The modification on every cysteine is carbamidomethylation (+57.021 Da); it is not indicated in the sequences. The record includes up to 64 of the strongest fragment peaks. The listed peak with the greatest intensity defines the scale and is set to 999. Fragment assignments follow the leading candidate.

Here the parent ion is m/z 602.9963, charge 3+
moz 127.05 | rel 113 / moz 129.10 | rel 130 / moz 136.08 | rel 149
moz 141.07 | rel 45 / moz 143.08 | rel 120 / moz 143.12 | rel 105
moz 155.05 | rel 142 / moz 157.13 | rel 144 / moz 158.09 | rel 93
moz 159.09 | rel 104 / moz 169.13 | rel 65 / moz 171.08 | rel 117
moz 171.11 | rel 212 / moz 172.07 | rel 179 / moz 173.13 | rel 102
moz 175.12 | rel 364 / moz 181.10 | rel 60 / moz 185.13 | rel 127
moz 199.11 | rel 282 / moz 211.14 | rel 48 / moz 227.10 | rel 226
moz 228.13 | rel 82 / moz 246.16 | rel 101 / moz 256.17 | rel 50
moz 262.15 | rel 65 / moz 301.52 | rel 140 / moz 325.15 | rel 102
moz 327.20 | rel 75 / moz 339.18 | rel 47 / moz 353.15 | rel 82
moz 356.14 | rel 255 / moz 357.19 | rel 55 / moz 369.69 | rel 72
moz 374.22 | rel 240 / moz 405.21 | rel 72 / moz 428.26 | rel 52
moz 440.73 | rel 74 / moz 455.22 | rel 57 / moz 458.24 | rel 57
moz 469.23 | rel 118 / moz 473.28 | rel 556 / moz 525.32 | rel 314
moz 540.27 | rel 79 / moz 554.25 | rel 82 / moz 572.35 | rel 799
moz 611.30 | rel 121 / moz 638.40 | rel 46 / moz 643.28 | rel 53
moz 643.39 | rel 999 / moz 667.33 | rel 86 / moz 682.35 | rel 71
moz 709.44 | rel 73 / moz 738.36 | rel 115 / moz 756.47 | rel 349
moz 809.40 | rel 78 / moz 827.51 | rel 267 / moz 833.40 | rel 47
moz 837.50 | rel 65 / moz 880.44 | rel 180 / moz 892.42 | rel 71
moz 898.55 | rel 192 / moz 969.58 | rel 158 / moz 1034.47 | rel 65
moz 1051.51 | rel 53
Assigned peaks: 175.12 y1; 246.16 y2; 374.22 y3; 473.28 y4; 572.35 y5; 643.39 y6; 756.47 y7; 827.51 y8; 898.55 y9; 969.58 y10; 172.07 b2; 1051.51 b11; 158.09 y1-NH3; 357.19 y3-NH3; 155.05 b2-NH3; 353.15 b4-NH3; 1034.47 b11-NH3; 143.08 int(AA); 143.12 int(AV-CO); 157.13 int(LA-CO); 171.11 int(AV); 181.10 int(PT-H2O); 185.13 int(LA); 199.11 int(PT); 227.10 int(PE); 228.13 int(VQ); 256.17 int(LAA); 327.20 int(VVQ); 356.14 int(PEE); 469.23 int(PEEL); 540.27 int(PEELA); 554.25 int(PTPEE); 611.30 int(PEELAA); 667.33 int(PTPEEL)
Putative peptide: GNPTPEELAAALAVVQAR
Confidence: 0.99
Mass error: +1.9 ppm; Explained intensity: 72%; From protein: Acyl-CoA carboxylase subunit epsilon (OGH68_23075, A0ABY6IAN5); Organism: Streptomyces peucetius

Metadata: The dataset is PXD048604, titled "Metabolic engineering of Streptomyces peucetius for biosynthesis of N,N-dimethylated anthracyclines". The sample material stems from Streptomyces peucetius subsp. caesius. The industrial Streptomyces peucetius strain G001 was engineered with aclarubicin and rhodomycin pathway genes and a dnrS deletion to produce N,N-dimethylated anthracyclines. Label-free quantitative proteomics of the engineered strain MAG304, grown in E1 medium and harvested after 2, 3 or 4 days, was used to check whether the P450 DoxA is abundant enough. Proteolysis was carried out with trypsin. Acquisition details: instrument Q Exactive HF, fragmentation HCD.